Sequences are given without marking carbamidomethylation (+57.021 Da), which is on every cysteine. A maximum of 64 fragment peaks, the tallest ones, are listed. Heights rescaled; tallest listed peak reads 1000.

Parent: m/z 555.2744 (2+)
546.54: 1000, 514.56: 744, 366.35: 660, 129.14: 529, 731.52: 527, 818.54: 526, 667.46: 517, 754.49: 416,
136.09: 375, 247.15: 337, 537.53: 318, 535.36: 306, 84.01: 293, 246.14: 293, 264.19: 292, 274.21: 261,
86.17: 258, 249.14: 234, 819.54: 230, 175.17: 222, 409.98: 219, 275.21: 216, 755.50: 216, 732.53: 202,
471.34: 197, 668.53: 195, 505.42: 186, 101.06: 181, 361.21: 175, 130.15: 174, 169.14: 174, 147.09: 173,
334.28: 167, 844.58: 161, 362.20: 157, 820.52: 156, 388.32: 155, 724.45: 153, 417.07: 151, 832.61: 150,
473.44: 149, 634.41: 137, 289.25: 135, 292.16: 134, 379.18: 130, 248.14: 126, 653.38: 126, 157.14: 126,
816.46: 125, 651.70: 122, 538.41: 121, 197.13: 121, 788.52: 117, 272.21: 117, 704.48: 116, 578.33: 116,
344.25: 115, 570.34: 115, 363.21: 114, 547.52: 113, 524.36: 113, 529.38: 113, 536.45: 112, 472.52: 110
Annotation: 175.17: y1, 289.25: y2, 388.32: y3, 535.36: y4, 634.41: y5, 731.52: y6, 366.35: y6²⁺, 818.54: y7, 409.98: y7²⁺, 292.16: b2, 379.18: b3, 157.14: y1-H2O, 272.21: y2-NH3, 274.21: b2-H2O, 361.21: b3-H2O, 704.48: b6-H2O, 101.06: a1, 264.19: a2, 546.54: precursor-H2O²⁺, 136.09: imm. Y, 536.45: y4 iso1, 732.53: y6 iso1, 819.54: y7 iso1
Top candidate: QYSPVM[Oxidation]VNR, confident
Chemical formula: C47H76N14O15S; Intensity explained: 43%; Bonds covered: 7 of 8; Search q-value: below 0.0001; From protein: poly(ADP-ribose) glycohydrolase (TGME49_280380, A0A125YTH0); Observed mass: 1108.534 Da

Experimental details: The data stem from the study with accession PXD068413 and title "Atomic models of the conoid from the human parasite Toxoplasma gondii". The sample was taken from Toxoplasma gondii. Proteolytic enzyme: trypsin. Mass spectrometer used: Orbitrap Eclipse. Fragment m/z values are accurate only to about 0.5.